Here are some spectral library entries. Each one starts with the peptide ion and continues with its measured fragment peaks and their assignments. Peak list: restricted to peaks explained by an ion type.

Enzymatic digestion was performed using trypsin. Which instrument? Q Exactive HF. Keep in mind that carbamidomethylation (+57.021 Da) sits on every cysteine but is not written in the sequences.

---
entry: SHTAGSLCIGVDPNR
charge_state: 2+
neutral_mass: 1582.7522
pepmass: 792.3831
peaks:
  110.072: 94  # immonium H
  175.118: 117  # y1
  197.104: 130  # a2
  207.087: 22  # b2-H2O
  225.098: 913  # b2
  308.134: 66  # b3-H2O
  326.145: 179  # b3
  368.202: 35  # y3-H2O
  369.186: 86  # y3-NH3
  379.172: 25  # b4-H2O
  386.214: 999  # y3
  501.239: 32  # y4
  523.226: 34  # b6-H2O
  657.327: 124  # y6
  770.419: 30  # y7
  930.444: 115  # y8
  1043.528: 31  # y9
  1130.559: 72  # y10
  1187.585: 155  # y11
  1258.618: 238  # y12
  1341.644: 89  # y13-H2O
  1359.670: 267  # y13
Certainty: 99%

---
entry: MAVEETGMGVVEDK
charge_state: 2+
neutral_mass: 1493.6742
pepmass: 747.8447
peaks:
  104.053: 166  # immonium M
  129.102: 428  # y1-H2O
  130.086: 124  # y1-NH3
  147.113: 318  # y1
  175.090: 508  # a2
  203.085: 999  # b2
  244.128: 81  # y2-H2O
  262.140: 450  # y2
  300.153: 77  # int. AVE
  302.153: 235  # b3
  373.173: 219  # y3-H2O
  391.184: 144  # y3
  472.241: 276  # y4-H2O
  490.250: 784  # y4
  646.339: 259  # y6
  777.379: 112  # y7
  834.401: 283  # y8
  935.449: 262  # y9
  1046.481: 85  # y10-H2O
  1064.488: 180  # y10
  1175.520: 67  # y11-H2O
  1193.534: 214  # y11
  1292.601: 73  # y12
Certainty: 99%

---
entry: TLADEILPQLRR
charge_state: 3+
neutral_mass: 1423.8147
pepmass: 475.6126
peaks:
  101.072: 93  # immonium Q
  175.119: 117  # y1
  187.071: 116  # int. AD
  187.144: 999  # a2
  215.139: 117  # b2
  316.113: 282  # int. ADE
  335.210: 217  # y5²⁺
  358.160: 56  # int. DEI
  448.297: 101  # y7²⁺
  512.817: 287  # y8²⁺
  570.331: 73  # y9²⁺
  605.849: 383  # y10²⁺
  652.390: 92  # y5-NH3
  669.416: 63  # y5
  765.474: 62  # y6-NH3
Certainty: 99%

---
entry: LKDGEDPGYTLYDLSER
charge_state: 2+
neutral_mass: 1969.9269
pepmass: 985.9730
peaks:
  136.075: 247  # immonium Y
  158.092: 26  # y1-NH3
  175.119: 229  # y1
  242.185: 100  # b2
  302.097: 78  # int. DGE
  357.213: 72  # b3
  417.124: 35  # int. DGED
  504.280: 280  # y4
  543.275: 33  # b5
  619.309: 53  # y5
  657.321: 29  # y11²⁺
  658.305: 182  # b6
  782.363: 77  # y6
  895.452: 97  # y7
  929.427: 26  # y16²⁺
  996.503: 165  # y8
  1159.546: 72  # y9
  1216.574: 92  # y10
  1295.626: 35  # y11-H2O
  1313.636: 999  # y11
  1428.653: 98  # y12
  1467.659: 26  # b13
  1614.716: 78  # y14
  1729.768: 116  # y15
Certainty: 99%

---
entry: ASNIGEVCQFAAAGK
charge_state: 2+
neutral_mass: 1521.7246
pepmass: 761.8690
peaks:
  120.081: 689  # immonium F
  129.102: 811  # y1-H2O
  130.086: 365  # y1-NH3
  147.113: 651  # y1
  159.077: 244  # b2
  186.123: 304  # y2-H2O
  187.108: 215  # y2-NH3
  204.134: 999  # y2
  255.108: 407  # b3-H2O
  258.144: 255  # y3-NH3
  273.118: 899  # b3
  275.171: 498  # y3
  346.208: 468  # y4
  417.245: 415  # y5
  852.404: 473  # y8
  951.472: 273  # y9
  1137.534: 833  # y11
Certainty: 99%